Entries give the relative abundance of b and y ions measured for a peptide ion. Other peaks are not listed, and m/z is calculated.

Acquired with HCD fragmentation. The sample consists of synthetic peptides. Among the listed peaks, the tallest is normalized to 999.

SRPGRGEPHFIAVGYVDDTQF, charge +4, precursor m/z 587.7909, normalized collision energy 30
1028.006 | 10 <b19++>
977.482 | 100 <b18++>
919.968 | 90 <b17++>
862.455 | 140 <b16++>
812.921 | 729 <b15++>
740.380 | 20 <b7>
731.389 | 999 <b14++>
728.359 | 20 <b20+++>
702.878 | 310 <b13++>
685.673 | 80 <b19+++>
653.344 | 390 <b12++>
651.990 | 160 <b18+++>
617.826 | 200 <b11++>
613.648 | 160 <b17+++>
575.306 | 30 <b16+++>
561.284 | 230 <b10++>
542.283 | 150 <b15+++>
487.928 | 500 <b14+++>
487.749 | 310 <b9++>
468.921 | 80 <b13+++>
435.899 | 380 <b12+++>
419.220 | 10 <b8++>
412.220 | 180 <b11+++>
374.525 | 200 <b10+++>
370.694 | 80 <b7++>
325.502 | 30 <b9+++>
294.145 | 100 <y2>
244.140 | 20 <b2>
166.086 | 460 <y1>

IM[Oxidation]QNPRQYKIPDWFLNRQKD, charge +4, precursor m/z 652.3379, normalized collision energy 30
1318.654 | 237 <y10>
1221.601 | 26 <y9>
1175.599 | 105 <b9>
1106.574 | 131 <y8>
920.495 | 184 <y7>
917.459 | 53 <b14++>
861.952 | 53 <y13++>
843.925 | 79 <b13++>
831.753 | 894 <y19+++>
782.742 | 999 <y18+++>
782.404 | 53 <b18+++>
780.420 | 53 <y12++>
773.426 | 447 <y6>
750.885 | 158 <b12++>
740.055 | 237 <y17+++>
716.373 | 184 <y11++>
702.041 | 315 <y16+++>
660.342 | 973 <y5>
659.831 | 868 <y10++>
649.670 | 26 <b15+++>
644.845 | 263 <b10++>
611.975 | 79 <b14+++>
611.304 | 53 <y9++>
588.303 | 447 <b9++>
574.970 | 26 <y13+++>
562.952 | 53 <b13+++>
553.791 | 473 <y8++>
503.228 | 53 <b4>
500.926 | 79 <b12+++>
460.751 | 53 <y7++>
442.724 | 53 <b7++>
440.223 | 26 <y10+++>
389.185 | 79 <b3>
387.217 | 79 <y6++>
378.695 | 53 <b6++>
262.140 | 131 <y2>
261.127 | 368 <b2>
134.045 | 237 <y1>

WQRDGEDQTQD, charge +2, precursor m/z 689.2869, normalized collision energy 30
1191.487 | 130 <y10>
1116.470 | 619 <b9>
1063.429 | 300 <y9>
1015.423 | 999 <b8>
887.364 | 939 <b7>
772.337 | 470 <b6>
622.768 | 140 <b10++>
596.247 | 80 <y10++>
586.273 | 180 <b4>
558.739 | 360 <b9++>
532.218 | 90 <y9++>
508.215 | 210 <b8++>
471.246 | 200 <b3>
444.186 | 160 <b7++>
363.151 | 430 <y3>
315.145 | 200 <b2>
262.103 | 649 <y2>
134.045 | 50 <y1>

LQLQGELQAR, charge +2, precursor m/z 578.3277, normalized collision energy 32
1042.564 | 20 <y9>
914.505 | 999 <y8>
801.421 | 509 <y7>
673.363 | 639 <y6>
616.341 | 60 <y5>
487.299 | 140 <y4>
483.293 | 10 <b4>
457.756 | 20 <y8++>
401.214 | 20 <y7++>
374.215 | 60 <y3>
355.234 | 120 <b3>
246.156 | 60 <y2>
242.150 | 929 <b2>
175.119 | 50 <y1>

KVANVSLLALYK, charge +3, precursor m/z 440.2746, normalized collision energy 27
896.556 | 20 <b9>
825.519 | 50 <b8>
807.497 | 310 <y7>
720.465 | 659 <y6>
712.435 | 460 <b7>
607.381 | 999 <y5>
599.351 | 350 <b6>
586.856 | 10 <b11++>
512.319 | 569 <b5>
494.297 | 839 <y4>
423.260 | 280 <y3>
413.251 | 310 <b4>
404.252 | 20 <y7++>
360.736 | 20 <y6++>
310.176 | 360 <y2>
304.194 | 100 <y5++>
300.179 | 120 <b6++>
299.208 | 50 <b3>
256.663 | 20 <b5++>
247.652 | 20 <y4++>
228.171 | 10 <b2>
147.113 | 110 <y1>

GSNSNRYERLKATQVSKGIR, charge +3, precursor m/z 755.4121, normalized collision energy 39
1200.742 | 89 <y11>
1177.571 | 89 <b10>
1087.658 | 164 <y10>
989.017 | 126 <b18++>
959.563 | 316 <y9>
908.386 | 152 <b8>
896.458 | 164 <b16++>
888.526 | 341 <y8>
824.978 | 139 <y14++>
803.408 | 126 <b14++>
787.478 | 190 <y7>
779.343 | 76 <b7>
678.925 | 215 <y12++>
659.420 | 266 <y6>
653.337 | 76 <b11++>
616.280 | 63 <b6>
560.352 | 303 <y5>
532.747 | 139 <b9++>
473.319 | 76 <y4>
345.224 | 126 <y3>
175.119 | 999 <y1>
145.061 | 76 <b2>

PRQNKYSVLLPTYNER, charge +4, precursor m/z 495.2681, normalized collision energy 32
1086.605 | 30 <b9>
973.521 | 30 <b8>
874.453 | 90 <b7>
787.421 | 80 <b6>
779.368 | 739 <y6>
699.399 | 20 <b12++>
682.315 | 579 <y5>
624.358 | 190 <b5>
600.348 | 330 <b10++>
581.268 | 699 <y4>
543.806 | 999 <b9++>
496.263 | 250 <b4>
487.264 | 729 <b8++>
446.730 | 30 <y7++>
437.730 | 150 <b7++>
418.204 | 579 <y3>
394.214 | 230 <b6++>
390.188 | 989 <y6++>
325.179 | 20 <b8+++>
312.682 | 110 <b5++>
291.138 | 40 <y4++>
254.161 | 130 <b2>
209.606 | 10 <y3++>
175.119 | 380 <y1>

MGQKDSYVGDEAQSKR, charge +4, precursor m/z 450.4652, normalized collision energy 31
989.501 | 20 <y9>
890.433 | 180 <y8>
833.411 | 50 <y7>
810.345 | 140 <b7>
741.863 | 70 <y13++>
718.384 | 100 <y6>
677.815 | 50 <y12++>
647.282 | 80 <b6>
620.302 | 40 <y11++>
589.342 | 250 <y5>
576.786 | 40 <y10++>
560.250 | 30 <b5>
556.604 | 130 <y15+++>
542.247 | 20 <b15+++>
541.235 | 20 <b10++>
518.305 | 250 <y4>
495.254 | 360 <y9++>
494.911 | 50 <y13+++>
445.720 | 999 <y8++>
445.223 | 10 <b4>
417.209 | 160 <y7++>
405.676 | 10 <b7++>
390.246 | 240 <y3>
359.696 | 200 <y6++>
330.505 | 20 <y9+++>
317.128 | 20 <b3>
303.214 | 40 <y2>
295.174 | 130 <y5++>
259.656 | 20 <y4++>
240.133 | 30 <y6+++>
189.069 | 40 <b2>
175.119 | 130 <y1>

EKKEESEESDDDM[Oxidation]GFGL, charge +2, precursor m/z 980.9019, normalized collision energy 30
1625.612 | 143 <b14>
1568.590 | 153 <b13>
1421.555 | 581 <b12>
1306.528 | 418 <b11>
1191.501 | 510 <b10>
1101.404 | 153 <y10>
1076.474 | 265 <b9>
989.442 | 724 <b8>
916.381 | 143 <y16++>
915.355 | 632 <b16++>
886.844 | 999 <b15++>
860.400 | 560 <b7>
813.310 | 724 <b14++>
784.799 | 347 <b13++>
731.357 | 285 <b6>
711.281 | 489 <b12++>
655.276 | 235 <y6>
644.325 | 591 <b5>
540.249 | 530 <y5>
515.282 | 540 <b4>
393.213 | 235 <y4>
386.240 | 163 <b3>
336.192 | 540 <y3>
258.145 | 184 <b2>
189.123 | 877 <y2>
132.102 | 163 <y1>

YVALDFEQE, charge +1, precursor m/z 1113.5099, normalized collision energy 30
838.398 | 70 <b7>
709.356 | 60 <b6>
562.287 | 260 <b5>
552.230 | 60 <y4>
334.176 | 999 <b3>
276.119 | 340 <y2>
263.139 | 979 <b2>
148.060 | 80 <y1>

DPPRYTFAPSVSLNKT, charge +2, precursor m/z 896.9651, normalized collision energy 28
1545.770 | 10 <b14>
1431.727 | 20 <b13>
1231.611 | 20 <b11>
948.457 | 40 <b8>
845.473 | 30 <y8>
839.452 | 999 <y15++>
790.925 | 10 <y14++>
659.825 | 10 <b12++>
562.320 | 30 <y5>
475.287 | 10 <y4>
362.203 | 30 <y3>
248.160 | 40 <y2>